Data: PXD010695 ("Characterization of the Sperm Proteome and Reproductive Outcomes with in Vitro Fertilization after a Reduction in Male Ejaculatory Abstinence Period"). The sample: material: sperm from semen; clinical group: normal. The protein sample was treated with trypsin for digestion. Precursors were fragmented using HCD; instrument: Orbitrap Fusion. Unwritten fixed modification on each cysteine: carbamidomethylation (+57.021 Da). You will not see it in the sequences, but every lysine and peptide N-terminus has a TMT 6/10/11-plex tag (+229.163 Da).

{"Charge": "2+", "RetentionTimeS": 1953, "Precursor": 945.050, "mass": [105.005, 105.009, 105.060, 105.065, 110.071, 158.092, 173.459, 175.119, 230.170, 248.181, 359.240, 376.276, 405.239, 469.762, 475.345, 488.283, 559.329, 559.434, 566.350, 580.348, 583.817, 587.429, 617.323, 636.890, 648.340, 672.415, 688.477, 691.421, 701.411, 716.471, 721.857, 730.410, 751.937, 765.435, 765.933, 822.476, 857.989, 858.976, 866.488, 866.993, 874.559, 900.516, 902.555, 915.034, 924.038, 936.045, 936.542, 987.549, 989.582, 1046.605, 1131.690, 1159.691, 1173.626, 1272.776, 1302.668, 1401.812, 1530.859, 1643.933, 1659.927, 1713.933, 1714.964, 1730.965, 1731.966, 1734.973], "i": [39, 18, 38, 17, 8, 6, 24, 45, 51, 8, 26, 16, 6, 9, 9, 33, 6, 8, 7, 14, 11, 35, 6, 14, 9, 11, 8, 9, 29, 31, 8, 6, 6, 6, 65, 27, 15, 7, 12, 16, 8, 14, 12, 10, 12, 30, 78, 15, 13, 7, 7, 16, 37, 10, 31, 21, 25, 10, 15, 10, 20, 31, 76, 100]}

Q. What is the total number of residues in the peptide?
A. Residues: 12.

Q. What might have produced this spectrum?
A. KEWSGLLEELAR
Estimated confidence: near certain, 99%

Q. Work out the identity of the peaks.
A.
* 158.092 = y1-NH3
* 175.119 = y1
* 230.170 = tag ion
* 359.240 = y3
* 488.283 = y4
* 559.434 = a1
* 580.348 = b6(2+)
* 587.429 = b1
* 617.323 = y5
* 636.890 = b7(2+)
* 688.477 = a2
* 701.411 = b8(2+)
* 716.471 = b2
* 730.410 = y6
* 765.933 = b9(2+)
* 822.476 = b10(2+)
* 857.989 = b11(2+)
* 874.559 = a3
* 900.516 = y8
* 902.555 = b3
* 936.045 = parent-H2O(2+)
* 936.542 = parent-NH3(2+)
* 987.549 = y9
* 989.582 = b4
* 1046.605 = b5
* 1131.690 = a6
* 1159.691 = b6
* 1173.626 = y10
* 1272.776 = b7
* 1302.668 = y11
* 1401.812 = b8
* 1530.859 = b9
* 1643.933 = b10
* 1714.964 = b11

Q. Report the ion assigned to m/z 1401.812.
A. The peak at m/z 1401.812 is the ion b8, which here means the first 8 residues (KEWSGLLE), charge 1+.

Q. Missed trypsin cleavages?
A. 1, C-terminal to K1.

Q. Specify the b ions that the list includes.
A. b1, b2, b3, b4, b5, b6, b7, b8, b9, b10 and b11.

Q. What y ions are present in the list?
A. y1, y3, y4, y5, y6, y8, y9, y10 and y11.